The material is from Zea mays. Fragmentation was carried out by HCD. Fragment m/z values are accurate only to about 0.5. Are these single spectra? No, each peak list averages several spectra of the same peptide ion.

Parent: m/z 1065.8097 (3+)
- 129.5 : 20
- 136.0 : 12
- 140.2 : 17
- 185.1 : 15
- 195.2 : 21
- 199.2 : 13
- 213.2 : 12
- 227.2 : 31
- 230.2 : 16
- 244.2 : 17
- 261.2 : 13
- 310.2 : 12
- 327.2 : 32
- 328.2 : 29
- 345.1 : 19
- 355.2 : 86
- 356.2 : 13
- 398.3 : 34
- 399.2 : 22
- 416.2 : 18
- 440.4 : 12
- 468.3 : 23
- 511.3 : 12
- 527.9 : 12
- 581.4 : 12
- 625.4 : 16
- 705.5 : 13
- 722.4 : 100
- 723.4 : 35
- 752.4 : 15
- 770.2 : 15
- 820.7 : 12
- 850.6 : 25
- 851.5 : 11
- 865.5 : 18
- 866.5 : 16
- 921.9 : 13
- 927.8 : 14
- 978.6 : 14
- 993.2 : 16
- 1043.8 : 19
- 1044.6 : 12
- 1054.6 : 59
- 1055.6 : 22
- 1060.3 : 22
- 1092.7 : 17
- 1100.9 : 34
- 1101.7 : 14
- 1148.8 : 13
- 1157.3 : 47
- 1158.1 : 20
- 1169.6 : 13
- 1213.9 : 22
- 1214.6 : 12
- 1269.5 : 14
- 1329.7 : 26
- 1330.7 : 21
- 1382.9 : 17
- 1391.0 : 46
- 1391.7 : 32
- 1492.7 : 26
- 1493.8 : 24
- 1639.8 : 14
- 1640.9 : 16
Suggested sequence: QTDAPEQILNTC(+57.02)NAFYC(+57.02)DGFKPNSYNK
Confidence in the match: very high, 99%
Mods: carbamidomethylation on C12 and carbamidomethylation on C17
Chemical formula: C138H203N37O47S2
Calculated mass: 3194.4073 Da
Matched intensity: 62%
Cleavages seen: 18 of 26
Order not fixed by the main ion series: Q1-T2, P5-Q7, C12-A14, G19-F20, S24-Y25, N26-K27
Fragment annotation:
m/z 136.0: imm Y
m/z 230.2: b2
m/z 244.2: y2-17
m/z 261.2: y2
m/z 327.2: b3-18
m/z 345.1: b3
m/z 398.3: b4-18
m/z 416.2: b4
m/z 511.3: y4
m/z 527.9: y9(2+)
m/z 625.4: y5
m/z 705.5: y6-17
m/z 722.4: y6
m/z 723.4: y6 isotope
m/z 752.4: b7-18
m/z 820.7: y13(2+)
m/z 850.6: y7
m/z 851.5: y7 isotope
m/z 865.5: b8-18
m/z 927.8: y23(3+)
m/z 978.6: b9-18
m/z 993.2: y16(2+)
m/z 1043.8: y17(2+)
m/z 1054.6: y9
m/z 1055.6: y9 isotope
m/z 1060.3: p-18(3+)
m/z 1100.9: y18(2+)
m/z 1157.3: y19(2+)
m/z 1169.6: y10
m/z 1213.9: y20(2+)
m/z 1329.7: y11
m/z 1330.7: y11 isotope
m/z 1391.0: y23(2+)
m/z 1492.7: y12
m/z 1493.8: y12 isotope
m/z 1639.8: y13
m/z 1640.9: y13 isotope